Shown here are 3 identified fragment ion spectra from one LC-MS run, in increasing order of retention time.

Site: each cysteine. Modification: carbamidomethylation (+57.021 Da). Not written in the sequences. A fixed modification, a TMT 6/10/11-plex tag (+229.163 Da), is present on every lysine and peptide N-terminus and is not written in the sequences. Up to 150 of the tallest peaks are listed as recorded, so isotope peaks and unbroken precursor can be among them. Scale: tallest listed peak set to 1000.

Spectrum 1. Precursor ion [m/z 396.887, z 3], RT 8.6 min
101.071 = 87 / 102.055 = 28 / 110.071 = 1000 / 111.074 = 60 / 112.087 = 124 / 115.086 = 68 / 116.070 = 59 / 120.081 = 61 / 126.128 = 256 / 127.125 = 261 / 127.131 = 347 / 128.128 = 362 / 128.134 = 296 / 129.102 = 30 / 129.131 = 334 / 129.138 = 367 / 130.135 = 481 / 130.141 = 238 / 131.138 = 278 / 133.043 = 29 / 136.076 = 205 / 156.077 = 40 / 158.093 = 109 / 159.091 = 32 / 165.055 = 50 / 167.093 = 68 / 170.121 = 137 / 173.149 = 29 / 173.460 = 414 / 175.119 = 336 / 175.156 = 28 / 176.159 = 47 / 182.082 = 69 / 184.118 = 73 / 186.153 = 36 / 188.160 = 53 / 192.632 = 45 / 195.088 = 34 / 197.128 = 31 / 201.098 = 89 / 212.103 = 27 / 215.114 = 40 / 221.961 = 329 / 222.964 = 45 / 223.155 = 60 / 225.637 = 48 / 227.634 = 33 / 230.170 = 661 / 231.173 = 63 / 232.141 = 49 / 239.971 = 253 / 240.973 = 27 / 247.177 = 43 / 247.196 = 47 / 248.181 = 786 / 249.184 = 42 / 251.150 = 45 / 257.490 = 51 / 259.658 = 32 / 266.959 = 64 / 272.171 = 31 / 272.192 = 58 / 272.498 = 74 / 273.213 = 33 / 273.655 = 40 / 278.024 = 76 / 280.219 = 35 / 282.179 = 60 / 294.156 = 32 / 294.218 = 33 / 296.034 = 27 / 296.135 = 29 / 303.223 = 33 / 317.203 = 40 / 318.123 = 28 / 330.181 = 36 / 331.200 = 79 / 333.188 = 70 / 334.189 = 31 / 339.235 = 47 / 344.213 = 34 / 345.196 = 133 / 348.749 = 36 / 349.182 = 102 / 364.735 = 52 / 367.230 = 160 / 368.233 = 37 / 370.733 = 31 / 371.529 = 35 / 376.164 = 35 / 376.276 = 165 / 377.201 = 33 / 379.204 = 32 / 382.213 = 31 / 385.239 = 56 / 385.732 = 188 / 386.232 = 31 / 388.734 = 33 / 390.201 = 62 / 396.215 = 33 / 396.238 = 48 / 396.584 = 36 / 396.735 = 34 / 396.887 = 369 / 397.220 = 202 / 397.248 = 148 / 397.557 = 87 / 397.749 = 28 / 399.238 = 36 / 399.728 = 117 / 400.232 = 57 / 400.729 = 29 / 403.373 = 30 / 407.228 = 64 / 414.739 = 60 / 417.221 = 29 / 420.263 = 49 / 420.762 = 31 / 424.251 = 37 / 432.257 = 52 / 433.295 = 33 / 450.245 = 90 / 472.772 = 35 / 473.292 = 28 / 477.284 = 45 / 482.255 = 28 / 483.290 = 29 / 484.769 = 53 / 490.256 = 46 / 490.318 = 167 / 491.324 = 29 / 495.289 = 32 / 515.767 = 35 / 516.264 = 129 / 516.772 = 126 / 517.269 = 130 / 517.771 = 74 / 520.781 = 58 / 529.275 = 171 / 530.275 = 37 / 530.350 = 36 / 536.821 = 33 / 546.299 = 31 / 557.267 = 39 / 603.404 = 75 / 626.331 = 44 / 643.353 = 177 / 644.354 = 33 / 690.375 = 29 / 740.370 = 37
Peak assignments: y1 +R (175.12), y2 +G (232.14), y3 +T (333.19), y4 +V (432.26), b1 +C (390.20), b2 +R (546.30), b2(2+) (273.66), b3 +P (643.35), b4(2+) +N (379.20), y1-17 (158.09), y2-17 (215.11), b2-17 (529.28), b3-17 (626.33), b4-17 (740.37), precursor(3+) (396.89), immonium R-17 (112.09), immonium C(cam) (133.04), cleaved tag (230.17), reporter (126.13), reporter (127.13), reporter (127.13), reporter (128.13), reporter (128.13), reporter (129.13), reporter (129.14), reporter (130.14), reporter (130.14), reporter (131.14), cleaved tag 13C (231.17), y3 13C (334.19), precursor(3+) 13C (397.22), precursor(3+) 13C2 (397.56), b2-17 13C (530.28), b3 13C (644.35)
Likeliest peptide: CRPNVTGR (probable)
Calculated monoisotopic mass: 1187.6396 Da
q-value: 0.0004
Source protein: Laminin subunit alpha-5 (LAMA5, O15230)
Order not fixed by the main ion series: none

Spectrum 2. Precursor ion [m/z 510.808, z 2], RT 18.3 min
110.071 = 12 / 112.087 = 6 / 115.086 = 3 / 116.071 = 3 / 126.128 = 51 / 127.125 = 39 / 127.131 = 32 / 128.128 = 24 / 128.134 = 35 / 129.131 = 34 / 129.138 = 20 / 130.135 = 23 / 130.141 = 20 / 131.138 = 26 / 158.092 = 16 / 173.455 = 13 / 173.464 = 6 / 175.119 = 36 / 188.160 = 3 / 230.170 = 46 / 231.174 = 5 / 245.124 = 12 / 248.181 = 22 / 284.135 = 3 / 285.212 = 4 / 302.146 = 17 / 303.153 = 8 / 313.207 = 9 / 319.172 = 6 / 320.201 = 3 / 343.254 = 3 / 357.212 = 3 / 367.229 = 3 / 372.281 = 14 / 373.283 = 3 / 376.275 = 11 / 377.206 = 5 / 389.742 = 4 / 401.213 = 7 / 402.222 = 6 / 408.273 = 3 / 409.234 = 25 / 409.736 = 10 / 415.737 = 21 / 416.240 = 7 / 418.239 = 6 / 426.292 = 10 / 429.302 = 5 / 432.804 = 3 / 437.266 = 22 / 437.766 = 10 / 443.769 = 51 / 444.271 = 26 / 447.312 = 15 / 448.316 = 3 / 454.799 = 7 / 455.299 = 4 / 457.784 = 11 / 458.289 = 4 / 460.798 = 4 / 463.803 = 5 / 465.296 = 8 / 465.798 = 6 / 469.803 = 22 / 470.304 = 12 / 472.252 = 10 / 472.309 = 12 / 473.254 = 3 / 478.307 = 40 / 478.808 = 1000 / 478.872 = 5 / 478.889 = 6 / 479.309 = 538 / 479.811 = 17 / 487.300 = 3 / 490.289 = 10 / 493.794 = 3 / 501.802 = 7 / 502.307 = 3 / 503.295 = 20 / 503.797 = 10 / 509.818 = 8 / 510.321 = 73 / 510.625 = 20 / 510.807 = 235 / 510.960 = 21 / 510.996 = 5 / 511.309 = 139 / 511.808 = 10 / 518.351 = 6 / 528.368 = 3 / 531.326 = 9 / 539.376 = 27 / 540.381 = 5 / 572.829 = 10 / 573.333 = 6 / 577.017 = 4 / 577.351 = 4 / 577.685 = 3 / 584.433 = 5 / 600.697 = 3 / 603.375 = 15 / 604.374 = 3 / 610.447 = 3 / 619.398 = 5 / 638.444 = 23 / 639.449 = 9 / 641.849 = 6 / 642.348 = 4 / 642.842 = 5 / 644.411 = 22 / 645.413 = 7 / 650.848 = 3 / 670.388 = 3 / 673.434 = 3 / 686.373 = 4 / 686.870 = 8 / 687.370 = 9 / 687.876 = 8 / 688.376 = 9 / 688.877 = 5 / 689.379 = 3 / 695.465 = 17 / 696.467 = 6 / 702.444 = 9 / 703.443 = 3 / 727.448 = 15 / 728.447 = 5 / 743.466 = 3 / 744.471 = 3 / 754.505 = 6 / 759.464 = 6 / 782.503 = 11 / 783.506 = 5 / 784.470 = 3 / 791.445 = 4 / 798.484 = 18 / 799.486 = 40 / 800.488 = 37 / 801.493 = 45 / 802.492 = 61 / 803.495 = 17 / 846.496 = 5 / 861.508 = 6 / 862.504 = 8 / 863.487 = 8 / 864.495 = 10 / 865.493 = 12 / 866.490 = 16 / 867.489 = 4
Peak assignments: y1 +R (175.12), y3 +GS (319.17), y4 +V (418.24), y5 +L (531.33), y6 +L (644.41), b1 +M[Oxidation] (377.21), b2 +L (490.29), b3 +L (603.38), b4 +V (702.44), b5 +G (759.46), b6 +S (846.50), y1-17 (158.09), y2-17 (245.12), y3-17 (302.15), y4-17 (401.21), b2-64 (426.29), b3-64 (539.38), b4-64 (638.44), b5-64 (695.47), precursor-64(2+) (478.81), precursor-18(2+) (501.80), precursor(2+) (510.81), immonium R-17 (112.09), cleaved tag (230.17), reporter (126.13), reporter (127.13), reporter (127.13), reporter (128.13), reporter (128.13), reporter (129.13), reporter (129.14), reporter (130.14), reporter (130.14), reporter (131.14), cleaved tag 13C (231.17), precursor-64(2+) 13C (479.31), precursor-64(2+) 13C2 (479.81), precursor-18(2+) 13C (502.31), precursor(2+) 13C (511.31), precursor(2+) 13C2 (511.81), b3-64 13C (540.38), b3 13C (604.37), b4-64 13C (639.45), y6 13C (645.41), b5-64 13C (696.47), b4 13C (703.44)
Likeliest peptide: M[Oxidation]LLVGSR (probable)
Calculated monoisotopic mass: 1019.6000 Da
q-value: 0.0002
Source protein: Huntingtin-interacting protein 1 (HIP1, O00291)
Order not fixed by the main ion series: none

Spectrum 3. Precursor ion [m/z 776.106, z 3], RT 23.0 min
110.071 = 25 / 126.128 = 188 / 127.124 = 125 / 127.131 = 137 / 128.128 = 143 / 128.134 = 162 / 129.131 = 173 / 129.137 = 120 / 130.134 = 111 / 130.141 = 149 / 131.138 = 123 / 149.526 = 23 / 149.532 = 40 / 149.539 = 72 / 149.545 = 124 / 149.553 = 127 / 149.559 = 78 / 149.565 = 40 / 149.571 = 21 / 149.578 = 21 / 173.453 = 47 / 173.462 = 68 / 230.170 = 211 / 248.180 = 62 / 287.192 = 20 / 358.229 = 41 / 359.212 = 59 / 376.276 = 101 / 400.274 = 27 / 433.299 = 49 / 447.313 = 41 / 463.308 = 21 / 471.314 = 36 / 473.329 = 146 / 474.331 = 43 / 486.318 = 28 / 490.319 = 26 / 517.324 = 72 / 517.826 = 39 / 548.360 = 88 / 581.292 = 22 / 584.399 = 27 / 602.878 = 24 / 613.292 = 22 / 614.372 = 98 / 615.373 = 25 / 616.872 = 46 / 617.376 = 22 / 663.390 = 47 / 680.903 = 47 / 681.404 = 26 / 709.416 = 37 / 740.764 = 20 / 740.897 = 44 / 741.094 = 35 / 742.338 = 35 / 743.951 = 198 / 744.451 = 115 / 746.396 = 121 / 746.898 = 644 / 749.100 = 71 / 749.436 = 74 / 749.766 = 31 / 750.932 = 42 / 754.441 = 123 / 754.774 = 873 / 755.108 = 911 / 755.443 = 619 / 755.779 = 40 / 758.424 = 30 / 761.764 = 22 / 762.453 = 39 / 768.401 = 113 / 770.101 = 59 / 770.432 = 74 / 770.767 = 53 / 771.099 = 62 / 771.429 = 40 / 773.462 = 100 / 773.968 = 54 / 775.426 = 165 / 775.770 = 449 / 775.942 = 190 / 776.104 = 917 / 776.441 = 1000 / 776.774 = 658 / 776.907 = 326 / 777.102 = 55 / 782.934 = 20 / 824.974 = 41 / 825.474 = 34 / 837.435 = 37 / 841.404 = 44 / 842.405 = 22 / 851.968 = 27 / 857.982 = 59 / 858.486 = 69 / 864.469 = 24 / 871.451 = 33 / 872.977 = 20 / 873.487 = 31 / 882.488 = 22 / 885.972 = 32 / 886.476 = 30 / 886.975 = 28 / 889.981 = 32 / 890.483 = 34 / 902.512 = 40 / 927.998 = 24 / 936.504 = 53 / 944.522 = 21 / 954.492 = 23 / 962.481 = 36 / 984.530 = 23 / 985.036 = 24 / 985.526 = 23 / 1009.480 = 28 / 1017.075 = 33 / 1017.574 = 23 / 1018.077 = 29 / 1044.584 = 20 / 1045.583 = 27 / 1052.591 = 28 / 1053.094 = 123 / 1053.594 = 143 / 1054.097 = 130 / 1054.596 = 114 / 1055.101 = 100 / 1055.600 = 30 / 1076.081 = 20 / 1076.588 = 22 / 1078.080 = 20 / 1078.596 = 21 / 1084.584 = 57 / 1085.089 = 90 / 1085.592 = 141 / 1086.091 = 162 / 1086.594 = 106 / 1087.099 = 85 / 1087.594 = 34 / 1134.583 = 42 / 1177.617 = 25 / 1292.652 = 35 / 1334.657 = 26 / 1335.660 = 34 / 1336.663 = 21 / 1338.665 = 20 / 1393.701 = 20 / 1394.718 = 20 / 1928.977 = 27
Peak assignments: y1 +K (376.28), y2 +A (447.31), y3 +T (548.36), y4 +D (663.39), y5 +V (762.45), b1 +G (287.19), b2 +L (400.27), b4 +VD (614.37), b5(2+) +K (486.32), b7(2+) +FN (616.87), b8(2+) +Q (680.90), b9(2+) +G (709.42), b10(2+) +M[Oxidation] (782.93), b12(2+) +VD (889.98), y7-64 (902.51), y10-17 (1338.67), precursor-64(3+) (754.77), precursor-18(3+) (770.10), precursor(3+) (776.10), cleaved tag (230.17), reporter (126.13), reporter (127.12), reporter (127.13), reporter (128.13), reporter (128.13), reporter (129.13), reporter (129.14), reporter (130.13), reporter (130.14), reporter (131.14), b4 13C (615.37), b7(2+) 13C (617.38), b8(2+) 13C (681.40), precursor-64(3+) 13C (755.11), precursor-64(3+) 13C2 (755.44), precursor-64(3+) 13C3 (755.78), precursor-18(3+) 13C (770.43), precursor-18(3+) 13C2 (770.77), precursor-18(3+) 13C3 (771.10), precursor(3+) 13C (776.44), precursor(3+) 13C2 (776.77), precursor(3+) 13C3 (777.10), b12(2+) 13C (890.48)
Likeliest peptide: GLVDKFNQGM[Oxidation]VDTAK (probable)
Calculated monoisotopic mass: 2325.2971 Da
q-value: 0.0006
Source protein: Protein disulfide isomerase CRELD2 (CRELD2, Q6UXH1)
Order not fixed by the main ion series: V3-D4, F6-N7

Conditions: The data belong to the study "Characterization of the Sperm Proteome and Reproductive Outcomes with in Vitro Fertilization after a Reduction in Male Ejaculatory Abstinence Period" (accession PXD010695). Organism of origin: Homo sapiens. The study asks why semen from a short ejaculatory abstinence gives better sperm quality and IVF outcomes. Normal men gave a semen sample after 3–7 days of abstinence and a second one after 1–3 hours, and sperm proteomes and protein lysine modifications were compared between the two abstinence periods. Conditions of this sample: material: sperm from semen; clinical group: normal. The peptides come from proteins digested with trypsin. Setup: Orbitrap Fusion, HCD.